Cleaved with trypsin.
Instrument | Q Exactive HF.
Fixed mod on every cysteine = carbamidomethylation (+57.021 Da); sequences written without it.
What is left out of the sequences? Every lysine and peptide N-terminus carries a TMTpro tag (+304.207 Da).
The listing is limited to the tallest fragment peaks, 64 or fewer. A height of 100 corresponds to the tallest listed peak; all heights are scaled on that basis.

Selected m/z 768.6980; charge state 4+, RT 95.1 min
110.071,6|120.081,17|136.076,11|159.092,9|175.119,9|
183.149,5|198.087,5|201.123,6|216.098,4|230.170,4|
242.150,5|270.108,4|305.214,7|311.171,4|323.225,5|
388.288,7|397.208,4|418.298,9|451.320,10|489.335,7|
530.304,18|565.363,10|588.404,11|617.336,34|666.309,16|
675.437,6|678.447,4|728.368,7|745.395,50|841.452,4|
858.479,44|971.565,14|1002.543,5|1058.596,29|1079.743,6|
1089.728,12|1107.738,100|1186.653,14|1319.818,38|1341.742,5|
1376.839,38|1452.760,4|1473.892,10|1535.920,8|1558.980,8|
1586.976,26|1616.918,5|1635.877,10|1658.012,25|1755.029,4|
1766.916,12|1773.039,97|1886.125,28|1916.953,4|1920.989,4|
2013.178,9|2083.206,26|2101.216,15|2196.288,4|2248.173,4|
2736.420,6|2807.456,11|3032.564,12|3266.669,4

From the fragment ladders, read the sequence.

The precursor at m/z 768.6980, charge 4+, has a neutral mass of 3070.763 Da.

y ladder, starting at 19.018 for water plus a proton, read from the C-terminus:
y1 175.119: +156.101 = R
y? 530.304: +355.185 = a gap (residues unknown)
y? 617.336: +87.032 = S
y? 745.395: +128.059 = Q
y? 858.479: +113.084 = L/I
y? 971.565: +113.086 = L/I
y? 1058.596: +87.031 = S
y? 1186.653: +128.057 = Q
Last y -> MH+ (whole peptide): 1885.12 = a gap (residues unknown)

The b series goes from the N-terminus, and its starting value is a proton (1.007):
b1 418.298: +417.291 = L/I with the terminal +304.21
b2 489.335: +71.037 = A
b3 588.404: +99.069 = V
b4 675.437: +87.033 = S
b5 1107.738: +432.301 = K(+304.21)
b7 1319.818: +212.080 = a gap (could be D + P, in either order)
b8 1376.839: +57.021 = G
b9 1473.892: +97.053 = P
b10 1586.976: +113.084 = L/I
b11 1658.012: +71.036 = A
b12 1773.039: +115.027 = D
b13 1886.125: +113.086 = L/I
b15 2101.216: +215.091 = a gap (could be N + T, or Q + S, in either order)

These singly charged ions give only part of the sequence: LAVSK{212.080}GPLADLQSLLQS{355.185}R. Mass does not tell L from I, so L stands for either.

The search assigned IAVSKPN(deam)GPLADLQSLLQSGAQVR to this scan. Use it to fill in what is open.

- PN(deam): calculated 212.080, observed 212.080
- GAQV: calculated 355.186, observed 355.185
Total: 3070.764 Da calculated, 3070.763 Da from the precursor.

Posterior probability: 0.95
Ions assigned:
- y1, 175.119
- int(QS-H2O), 198.087
- int(SL), 201.123
- int(QS), 216.098
- int(LQ), 242.150
- int(PN(deam)G), 270.108
- tag ion, 305.214
- int(PLAD), 397.208
- b1, 418.298
- b2, 489.335
- y5, 530.304
- b3, 588.404
- y6, 617.336
- b4, 675.437
- y7-NH3, 728.368
- y7, 745.395
- y8-NH3, 841.452
- y8, 858.479
- y9, 971.565
- y10, 1058.596
- a5, 1079.743
- b5-H2O, 1089.728
- b5, 1107.738
- y11, 1186.653
- b7, 1319.818
- b8, 1376.839
- b9, 1473.892
- a10, 1558.980
- b10, 1586.976
- b11, 1658.012
- b12-H2O, 1755.029
- b12, 1773.039
- b13, 1886.125
- b15-H2O, 2083.206
- b15, 2101.216
- b16-H2O, 2196.288